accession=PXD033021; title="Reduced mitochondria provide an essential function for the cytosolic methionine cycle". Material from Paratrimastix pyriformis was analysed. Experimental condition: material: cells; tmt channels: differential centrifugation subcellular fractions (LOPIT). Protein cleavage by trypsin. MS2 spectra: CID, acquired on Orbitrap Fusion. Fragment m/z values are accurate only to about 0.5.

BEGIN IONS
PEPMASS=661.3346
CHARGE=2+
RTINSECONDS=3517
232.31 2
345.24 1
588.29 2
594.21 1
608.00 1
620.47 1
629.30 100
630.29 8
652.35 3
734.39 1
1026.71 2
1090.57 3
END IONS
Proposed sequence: (+229.16)-DM(+15.99)LEQVEGR
Match probability: 0.90
Error: -0.0 ppm; Bonds covered: 3 of 8; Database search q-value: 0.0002; Protein: V-type proton ATPase subunit a (PAPYR_10425, A0ABQ8U8U1); Residues: 272-280; Taxon: Paratrimastix pyriformis; Measured neutral mass: 1320.655 Da; Stretches of unproven order: M2-E4, Q5-E7, G8-R9
Fragment matches: 232.31 = y2; 345.24 = b1; 652.35 = p-H2O^2; 734.39 = b4; 1090.57 = b7